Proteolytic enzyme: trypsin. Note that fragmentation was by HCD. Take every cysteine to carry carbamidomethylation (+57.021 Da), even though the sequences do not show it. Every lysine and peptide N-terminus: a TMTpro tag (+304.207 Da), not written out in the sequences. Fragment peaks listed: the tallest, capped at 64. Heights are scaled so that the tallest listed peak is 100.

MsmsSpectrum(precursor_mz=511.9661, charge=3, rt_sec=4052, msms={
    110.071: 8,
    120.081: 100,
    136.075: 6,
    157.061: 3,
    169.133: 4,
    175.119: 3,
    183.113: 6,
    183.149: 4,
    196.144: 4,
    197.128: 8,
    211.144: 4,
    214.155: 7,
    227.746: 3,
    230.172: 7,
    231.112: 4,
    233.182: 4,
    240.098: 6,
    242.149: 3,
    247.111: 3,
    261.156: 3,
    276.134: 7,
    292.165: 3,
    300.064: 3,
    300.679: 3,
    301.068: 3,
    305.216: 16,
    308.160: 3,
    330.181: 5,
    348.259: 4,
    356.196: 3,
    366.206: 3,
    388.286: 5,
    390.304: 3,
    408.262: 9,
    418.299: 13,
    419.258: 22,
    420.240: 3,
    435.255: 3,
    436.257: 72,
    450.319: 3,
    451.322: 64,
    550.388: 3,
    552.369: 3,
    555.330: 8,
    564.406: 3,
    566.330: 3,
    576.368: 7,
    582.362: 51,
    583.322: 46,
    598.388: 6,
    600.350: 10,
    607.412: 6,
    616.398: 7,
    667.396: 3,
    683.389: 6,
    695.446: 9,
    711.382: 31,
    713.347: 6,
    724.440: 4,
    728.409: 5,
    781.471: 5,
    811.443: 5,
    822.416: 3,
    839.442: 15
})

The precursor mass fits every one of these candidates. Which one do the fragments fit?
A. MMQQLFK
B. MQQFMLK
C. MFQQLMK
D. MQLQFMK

Chosen: C (MFQQLMK).

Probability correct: 0.99
Peak assignments:
immonium F 120.081
int QL-CO 214.155
int QL 242.149
int FQ 276.134
intact tag 305.216
a1+ 408.262
b1+ 436.257
y1+ 451.322
a2+ 555.330
y2+ 582.362
b2+ 583.322
a3+ 683.389
y3+ 695.446
b3+ 711.382
a4+ 811.443
b4-NH3+ 822.416
b4+ 839.442